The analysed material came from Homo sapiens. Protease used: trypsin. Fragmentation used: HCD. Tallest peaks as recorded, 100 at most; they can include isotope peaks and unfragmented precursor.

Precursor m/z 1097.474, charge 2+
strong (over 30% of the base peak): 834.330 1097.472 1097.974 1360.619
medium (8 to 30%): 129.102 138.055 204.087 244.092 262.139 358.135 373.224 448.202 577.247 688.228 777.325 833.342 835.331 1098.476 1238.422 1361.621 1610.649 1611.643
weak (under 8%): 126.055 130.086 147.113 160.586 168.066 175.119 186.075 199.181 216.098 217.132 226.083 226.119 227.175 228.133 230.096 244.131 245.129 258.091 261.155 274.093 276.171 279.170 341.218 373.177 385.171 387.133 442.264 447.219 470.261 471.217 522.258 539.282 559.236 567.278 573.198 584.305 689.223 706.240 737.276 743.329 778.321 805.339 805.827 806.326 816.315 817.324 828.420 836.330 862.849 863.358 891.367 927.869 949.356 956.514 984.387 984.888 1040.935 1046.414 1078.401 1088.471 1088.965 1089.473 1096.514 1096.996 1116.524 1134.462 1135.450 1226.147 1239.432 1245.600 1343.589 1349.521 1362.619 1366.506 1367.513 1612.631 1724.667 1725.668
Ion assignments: 147.113 (y1 +K), 262.139 (y2 +N(deam)), 448.202 (y4 +GE), 577.247 (y5 +E), 737.276 (y6 +C(cam)), 834.330 (y7 +P), 949.356 (y8 +D), 1078.401 (y9 +E), 1238.422 (y10 +C(cam)), 1366.506 (y11 +K), 1610.649 (y13 +PF), 805.827 (y13^2), 1724.667 (y14 +N), 862.849 (y14^2), 984.387 (y16^2 +NE), 1040.935 (y17^2 +L), 227.175 (b2 +LL), 341.218 (b3 +N), 470.261 (b4 +E), 584.305 (b5 +N), 828.420 (b7 +PF), 956.514 (b8 +K), 1245.600 (b10 +C(cam)E), 1360.619 (b11 +D), 129.102 (y1-H2O), 130.086 (y1-NH3), 244.131 (y2-H2O), 373.177 (y3-H2O), 559.236 (y5-H2O), 816.315 (y7-H2O), 567.278 (b5-NH3), 1343.589 (b11-NH3), 199.181 (a2), 442.264 (a4), 1088.471 (p-H2O^2), 1088.965 (p-NH3^2), 1097.472 (p^2), 216.098 (NE-CO internal), 217.132 (PF-CO internal), 226.083 (NE-H2O internal), 228.133 (LN internal), 230.096 (PC(cam)-CO internal), 244.092 (NE internal), 245.129 (PF internal), 258.091 (PC(cam) internal), 276.171 (FK internal), 358.135 (NEN internal), 373.224 (PFK internal), 387.133 (PC(cam)E internal), 471.217 (LNEN internal), 573.198 (PC(cam)EGE internal), 688.228 (PC(cam)EGEN(deam) internal), 777.325 (PFKC(cam)ED internal), 806.326 (y13^2 isotope), 817.324 (y7-H2O isotope), 835.331 (y7 isotope), 836.330 (y7 2nd isotope), 863.358 (y14^2 isotope), 984.888 (y16^2 isotope), 1089.473 (p-NH3^2 isotope), 1097.974 (p^2 isotope), 1098.476 (p^2 2nd isotope), 1239.432 (y10 isotope), 1361.621 (b11 isotope), 1362.619 (b11 2nd isotope), 1367.513 (y11 isotope), 1611.643 (y13 isotope), 1725.668 (y14 isotope)
Putative IDs:
1. LLNENPFKC(cam)EDPC(cam)EGEN(deam)K, 99%
Elemental formula: C91H140N24O35S2
Calculated monoisotopic mass: 2192.9354 Da
Matched intensity: 87%
Protein's organism: Homo sapiens
Neutral mass: 2192.933 Da
Residues the ladder does not order: P6-F7, G15-E16